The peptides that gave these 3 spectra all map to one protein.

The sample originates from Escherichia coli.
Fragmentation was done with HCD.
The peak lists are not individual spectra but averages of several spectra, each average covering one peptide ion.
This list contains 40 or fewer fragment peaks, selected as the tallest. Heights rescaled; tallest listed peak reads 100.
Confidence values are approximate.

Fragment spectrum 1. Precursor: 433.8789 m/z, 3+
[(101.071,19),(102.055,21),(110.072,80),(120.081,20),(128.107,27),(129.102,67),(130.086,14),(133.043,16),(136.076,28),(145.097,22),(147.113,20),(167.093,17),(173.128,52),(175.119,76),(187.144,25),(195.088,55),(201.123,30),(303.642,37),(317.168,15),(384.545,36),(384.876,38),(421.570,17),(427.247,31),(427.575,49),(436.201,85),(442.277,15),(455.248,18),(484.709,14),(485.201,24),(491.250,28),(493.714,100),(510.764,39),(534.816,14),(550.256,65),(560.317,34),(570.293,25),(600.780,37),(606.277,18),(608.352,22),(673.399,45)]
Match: VTIN(deam)GAHN(deam)C(cam)RR, very high, 99%
Fragment annotation:
[(101.071,19) (?),(102.055,21) (?),(110.072,80) (Imm-H),(120.081,20) (?),(128.107,27) (?),(129.102,67) (?),(130.086,14) (?),(133.043,16) (Imm-C(cam)),(136.076,28) (?),(145.097,22) (?),(147.113,20) (?),(167.093,17) (?),(173.128,52) (a2+),(175.119,76) (y1+),(187.144,25) (?),(195.088,55) (?),(201.123,30) (b2+),(303.642,37) (y4++),(317.168,15) (?),(384.545,36) (?),(384.876,38) (?),(421.570,17) (?),(427.247,31) (?),(427.575,49) (?),(436.201,85) (y7++),(442.277,15) (?),(455.248,18) (?),(484.709,14) (?),(485.201,24) (?),(491.250,28) (y3+),(493.714,100) (y8++),(510.764,39) (?),(534.816,14) (?),(550.256,65) (y9++),(560.317,34) (?),(570.293,25) (?),(600.780,37) (y10++),(606.277,18) (y4+),(608.352,22) (?),(673.399,45) (?)]

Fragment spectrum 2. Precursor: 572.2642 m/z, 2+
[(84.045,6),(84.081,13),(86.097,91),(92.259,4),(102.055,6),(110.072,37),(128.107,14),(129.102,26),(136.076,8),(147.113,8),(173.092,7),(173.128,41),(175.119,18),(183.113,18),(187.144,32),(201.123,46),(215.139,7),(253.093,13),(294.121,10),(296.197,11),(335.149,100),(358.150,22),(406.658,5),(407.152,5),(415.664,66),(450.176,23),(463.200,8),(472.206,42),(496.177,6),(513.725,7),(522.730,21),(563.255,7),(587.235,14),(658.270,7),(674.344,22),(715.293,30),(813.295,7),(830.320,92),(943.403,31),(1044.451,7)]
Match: VTIN(deam)GAHN(deam)C(cam)R, very high, 99%
Fragment annotation:
[(84.045,6) (?),(84.081,13) (?),(86.097,91) (Imm-L/I),(92.259,4) (?),(102.055,6) (?),(110.072,37) (Imm-H),(128.107,14) (?),(129.102,26) (?),(136.076,8) (?),(147.113,8) (?),(173.092,7) (?),(173.128,41) (a2+),(175.119,18) (y1+),(183.113,18) (b2-H2O+),(187.144,32) (int. TI-CO),(201.123,46) (b2+),(215.139,7) (int. TI),(253.093,13) (int. HN(deam)),(294.121,10) (?),(296.197,11) (b3-H2O+),(335.149,100) (y2+),(358.150,22) (y6++),(406.658,5) (?),(407.152,5) (y7-NH3++),(415.664,66) (y7++),(450.176,23) (y3+),(463.200,8) (?),(472.206,42) (y8++),(496.177,6) (?),(513.725,7) (y9-H2O++),(522.730,21) (y9++),(563.255,7) (parent-H2O++),(587.235,14) (y4+),(658.270,7) (y5+),(674.344,22) (?),(715.293,30) (y6+),(813.295,7) (y7-NH3+),(830.320,92) (y7+),(943.403,31) (y8+),(1044.451,7) (y9+)]

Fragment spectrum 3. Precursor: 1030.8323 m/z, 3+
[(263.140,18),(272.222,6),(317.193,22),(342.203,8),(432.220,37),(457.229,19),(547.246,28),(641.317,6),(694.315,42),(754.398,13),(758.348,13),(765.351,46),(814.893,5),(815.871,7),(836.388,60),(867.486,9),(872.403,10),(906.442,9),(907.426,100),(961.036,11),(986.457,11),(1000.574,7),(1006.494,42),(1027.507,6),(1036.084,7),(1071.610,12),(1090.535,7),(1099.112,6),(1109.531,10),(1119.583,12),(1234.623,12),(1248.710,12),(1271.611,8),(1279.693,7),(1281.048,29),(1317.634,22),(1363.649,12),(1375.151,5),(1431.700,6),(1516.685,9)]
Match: VEIDPSLLEDDKEMLEDLVAAAFN(deam)DAAR, very high, 99%
Fragment annotation:
[(263.140,18) (?),(272.222,6) (?),(317.193,22) (y3+),(342.203,8) (b3+),(432.220,37) (y4+),(457.229,19) (b4+),(547.246,28) (y5+),(641.317,6) (b6+),(694.315,42) (y6+),(754.398,13) (b7+),(758.348,13) (?),(765.351,46) (y7+),(814.893,5) (?),(815.871,7) (?),(836.388,60) (y8+),(867.486,9) (b8+),(872.403,10) (?),(906.442,9) (?),(907.426,100) (y9+),(961.036,11) (?),(986.457,11) (b17++),(1000.574,7) (?),(1006.494,42) (y10+),(1027.507,6) (?),(1036.084,7) (?),(1071.610,12) (?),(1090.535,7) (?),(1099.112,6) (?),(1109.531,10) (?),(1119.583,12) (y11+),(1234.623,12) (?),(1248.710,12) (?),(1271.611,8) (?),(1279.693,7) (?),(1281.048,29) (?),(1317.634,22) (y24++),(1363.649,12) (y13+),(1375.151,5) (y25++),(1431.700,6) (y26++),(1516.685,9) (?)]

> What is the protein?
Nucleoid-associated protein YbaB (ybaB, P0A8B5).

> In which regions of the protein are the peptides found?
VTINGAHNCR (44-53), VTINGAHNCRR (44-54), VEIDPSLLEDDKEMLEDLVAAAFNDAAR (55-82).

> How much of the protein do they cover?
Coverage: 39 of 109 residues, 36%.